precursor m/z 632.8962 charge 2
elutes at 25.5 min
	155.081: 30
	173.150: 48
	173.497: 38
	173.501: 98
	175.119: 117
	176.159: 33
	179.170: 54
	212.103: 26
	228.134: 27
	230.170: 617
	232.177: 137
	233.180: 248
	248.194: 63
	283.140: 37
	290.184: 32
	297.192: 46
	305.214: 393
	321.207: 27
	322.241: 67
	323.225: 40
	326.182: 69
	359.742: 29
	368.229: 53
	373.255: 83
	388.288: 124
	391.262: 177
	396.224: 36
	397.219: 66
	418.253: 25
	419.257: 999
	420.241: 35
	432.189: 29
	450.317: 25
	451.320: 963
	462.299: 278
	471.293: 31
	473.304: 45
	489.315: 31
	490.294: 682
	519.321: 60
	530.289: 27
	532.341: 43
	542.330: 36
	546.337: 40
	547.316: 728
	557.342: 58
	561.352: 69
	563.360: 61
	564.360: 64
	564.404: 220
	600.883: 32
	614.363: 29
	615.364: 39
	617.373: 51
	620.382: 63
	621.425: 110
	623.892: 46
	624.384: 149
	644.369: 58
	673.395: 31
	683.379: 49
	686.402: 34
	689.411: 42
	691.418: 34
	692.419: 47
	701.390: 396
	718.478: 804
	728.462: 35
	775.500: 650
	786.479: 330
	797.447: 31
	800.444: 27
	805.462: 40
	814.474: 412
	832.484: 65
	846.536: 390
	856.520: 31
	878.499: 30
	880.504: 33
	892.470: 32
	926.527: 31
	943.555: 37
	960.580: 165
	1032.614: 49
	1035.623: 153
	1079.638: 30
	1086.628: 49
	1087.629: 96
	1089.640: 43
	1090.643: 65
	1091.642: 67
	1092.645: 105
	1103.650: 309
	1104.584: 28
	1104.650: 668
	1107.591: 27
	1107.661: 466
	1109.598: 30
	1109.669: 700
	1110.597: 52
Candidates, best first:
  [+304.2071]-NAGPGIK[+304.2071], probability 98%
Mods: a TMTpro tag on the N-terminus and a TMTpro tag on K7; Molecular formula: C44[13C]14H99N11[15N]4O15; Measured neutral mass: 1263.778 Da
Peak identities: 419.257 b1, 451.320 y1, 718.478 y4, 547.316 b3, 490.294 b2, 775.500 y5, 814.474 b6, 701.390 b5, 305.214 tag ion, 846.536 y6, 786.479 a6, 462.299 a2, 564.404 y2, 391.262 a1, 624.384 p-17^2, 621.425 y3, 519.321 a3, 644.369 b4, 683.379 b5-18, 623.892 p-18^2, 283.140 internal-AGPG, 797.447 b6-17, 673.395 a5, 155.081 internal-GP, 359.742 y4^2, 530.289 b3-17, 212.103 internal-GPG

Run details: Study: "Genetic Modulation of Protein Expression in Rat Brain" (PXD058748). Sample source (organism): Rattus norvegicus. Recorded for this sample: material: whole brain. Digest: trypsin. Peptides were fragmented with HCD and the spectra were recorded on Orbitrap Fusion.